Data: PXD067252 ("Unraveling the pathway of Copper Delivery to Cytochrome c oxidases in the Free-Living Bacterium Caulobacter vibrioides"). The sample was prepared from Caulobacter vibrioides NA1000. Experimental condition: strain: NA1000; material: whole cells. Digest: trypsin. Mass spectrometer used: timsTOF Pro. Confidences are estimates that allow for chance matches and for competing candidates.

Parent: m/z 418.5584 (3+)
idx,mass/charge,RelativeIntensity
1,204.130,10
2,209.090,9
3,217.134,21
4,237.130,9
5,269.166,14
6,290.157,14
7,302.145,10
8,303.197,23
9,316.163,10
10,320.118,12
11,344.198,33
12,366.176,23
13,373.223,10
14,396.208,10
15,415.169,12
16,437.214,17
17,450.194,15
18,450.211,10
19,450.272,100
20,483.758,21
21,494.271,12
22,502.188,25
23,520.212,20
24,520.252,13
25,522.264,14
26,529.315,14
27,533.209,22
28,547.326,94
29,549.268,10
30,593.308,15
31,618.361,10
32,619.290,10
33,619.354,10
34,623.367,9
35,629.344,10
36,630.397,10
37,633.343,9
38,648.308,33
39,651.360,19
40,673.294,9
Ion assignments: 204.130 y2, 303.197 y3, 450.272 y4, 547.326 y5, 618.361 y6, 483.758 y9-NH3^2, 520.212 b5-NH3, 619.290 b6-NH3, 316.163 int(APF), 344.198 int(PFV), 366.176 int(VEH), 437.214 int(EHVA)
Ranking:
* NGVEHVAPFVGK [90%]
Mods: none
Molecular formula: C57H88N16O16
Intensity explained: 49%
Bond coverage: 5 of 11
Protein match: 2-dehydropantoate 2-reductase (CC_0261, Q9ABG6)
Protein positions: 98-109
Protein's organism: Caulobacter vibrioides
Observed mass: 1252.653 Da